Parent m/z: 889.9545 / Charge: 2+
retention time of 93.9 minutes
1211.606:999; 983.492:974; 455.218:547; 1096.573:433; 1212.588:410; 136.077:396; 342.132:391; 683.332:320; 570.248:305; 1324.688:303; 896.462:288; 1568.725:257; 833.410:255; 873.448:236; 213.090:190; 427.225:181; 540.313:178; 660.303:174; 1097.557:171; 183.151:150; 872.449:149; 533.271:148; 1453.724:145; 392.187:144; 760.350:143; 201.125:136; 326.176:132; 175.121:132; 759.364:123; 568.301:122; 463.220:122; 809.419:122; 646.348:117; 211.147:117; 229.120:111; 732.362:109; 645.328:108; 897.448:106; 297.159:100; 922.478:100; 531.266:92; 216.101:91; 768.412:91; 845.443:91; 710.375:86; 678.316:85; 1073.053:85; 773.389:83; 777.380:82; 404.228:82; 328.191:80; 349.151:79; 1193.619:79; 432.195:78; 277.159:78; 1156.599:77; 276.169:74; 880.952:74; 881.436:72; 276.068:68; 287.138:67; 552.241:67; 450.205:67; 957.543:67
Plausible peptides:
- LPDEIDISSYIEQTR, 0.99
Modified residues: none
Chemical formula: C77H123N19O29
Theoretical neutral mass: 1777.8734 Da
Precursor mass error: +11.8 ppm
Intensity explained: 66%
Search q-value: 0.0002
Observed mass: 1777.894 Da
Order taken from the database: none
Identified fragments: 136.077 imm(Y) | 175.121 y1 | 183.151 a2 | 201.125 int(IS) | 211.147 b2 | 213.090 int(PD) | 229.120 int(ID) | 276.169 y2 | 277.159 int(YI) | 326.176 b3 | 342.132 int(PDE) | 404.228 y3 | 427.225 a4 | 455.218 b4 | 533.271 y4 | 568.301 b5 | 570.248 int(PDEID) | 646.348 y5 | 683.332 b6 | 809.419 y6 | 833.410 y14²⁺ | 880.952 p-H2O²⁺ | 881.436 p-NH3²⁺ | 896.462 y7 | 983.492 y8 | 1096.573 y9 | 1211.606 y10 | 1324.688 y11 | 1453.724 y12 | 1568.725 y13

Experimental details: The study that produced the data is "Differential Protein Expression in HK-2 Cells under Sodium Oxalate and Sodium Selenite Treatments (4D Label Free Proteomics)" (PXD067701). organism=Homo sapiens. Sample details: strain: HK-2; material: cells. Digestion: trypsin. Fragmentation by HCD; spectra measured on Q Exactive.